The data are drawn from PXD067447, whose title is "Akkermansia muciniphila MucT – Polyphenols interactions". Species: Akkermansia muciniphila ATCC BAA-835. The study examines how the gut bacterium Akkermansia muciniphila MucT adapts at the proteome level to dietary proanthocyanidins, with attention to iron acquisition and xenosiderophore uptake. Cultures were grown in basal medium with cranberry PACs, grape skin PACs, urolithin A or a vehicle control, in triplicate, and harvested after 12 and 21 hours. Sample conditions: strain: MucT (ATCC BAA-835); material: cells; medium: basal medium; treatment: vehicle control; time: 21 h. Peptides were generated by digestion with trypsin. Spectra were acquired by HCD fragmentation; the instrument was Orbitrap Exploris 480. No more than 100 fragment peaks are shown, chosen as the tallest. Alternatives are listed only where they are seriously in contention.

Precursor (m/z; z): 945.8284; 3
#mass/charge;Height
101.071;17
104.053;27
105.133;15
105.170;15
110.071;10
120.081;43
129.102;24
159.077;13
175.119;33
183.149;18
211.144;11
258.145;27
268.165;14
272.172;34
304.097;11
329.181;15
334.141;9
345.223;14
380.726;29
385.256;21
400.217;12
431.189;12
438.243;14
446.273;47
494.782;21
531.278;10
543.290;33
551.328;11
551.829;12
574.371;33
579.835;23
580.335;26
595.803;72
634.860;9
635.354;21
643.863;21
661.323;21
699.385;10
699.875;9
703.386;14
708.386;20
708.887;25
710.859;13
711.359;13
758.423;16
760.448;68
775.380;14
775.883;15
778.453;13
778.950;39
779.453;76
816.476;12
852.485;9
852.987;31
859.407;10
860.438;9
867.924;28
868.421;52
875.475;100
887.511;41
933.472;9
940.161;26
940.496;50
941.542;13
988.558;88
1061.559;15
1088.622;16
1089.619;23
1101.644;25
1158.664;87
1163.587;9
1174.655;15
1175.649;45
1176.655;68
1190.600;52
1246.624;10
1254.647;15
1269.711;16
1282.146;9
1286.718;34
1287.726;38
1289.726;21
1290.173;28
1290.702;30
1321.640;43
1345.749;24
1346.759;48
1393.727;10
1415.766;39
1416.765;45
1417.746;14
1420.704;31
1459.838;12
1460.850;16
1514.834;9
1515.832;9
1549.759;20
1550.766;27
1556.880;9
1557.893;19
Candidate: TGVAAFRIAC[+71.0371]EMVEQGLIDWKTAVR (prob. 0.90)
PTMs: propionamide on C10
Matched intensity: 64%
From protein: Pyruvate, phosphate dikinase (Amuc_1974, B2UNS1)
Protein's organism: Akkermansia muciniphila
Neutral mass: 2834.463 Da
Order taken from the database: T1-G2, F6-R7, A23-V24
What each peak is: imm Q 101.071 | imm M 104.053 | imm F 120.081 | b2 159.077 | y1 175.119 | b3 258.145 | internal C[+71.0371]E 304.097 | b4 329.181 | y3 345.223 | y6++ 380.726 | b5 400.217 | y7++ 438.243 | y4 446.273 | y8++ 494.782 | b10++ 531.278 | internal IDWK 543.290 | y9++ 551.328 | y9++ isotope 551.829 | y5 574.371 | y10++ 579.835 | y10++ isotope 580.335 | b11++ 595.803 | y11-H2O++ 634.860 | y11-NH3++ 635.354 | y11++ 643.863 | b12++ 661.323 | y12-H2O++ 699.385 | y12-NH3++ 699.875 | b7 703.386 | y12++ 708.386 | y12++ isotope 708.887 | b13++ 710.859 | b13++ isotope 711.359 | y6 760.448 | b14++ 775.380 | b14++ isotope 775.883 | b8 816.476 | b16-NH3++ 859.407 | b16++ 867.924 | b16++ isotope 868.421 | y7 875.475 | b9 887.511 | y8 988.558 | b10 1061.559 | y9 1101.644 | y10 1158.664 | b11 1190.600 | y11 1286.718 | y11 isotope 1287.726 | b12 1321.640 | y12 1415.766 | y12 isotope 1416.765 | b13 1420.704 | y13 1514.834 | y13 isotope 1515.832 | b14 1549.759 | b14 isotope 1550.766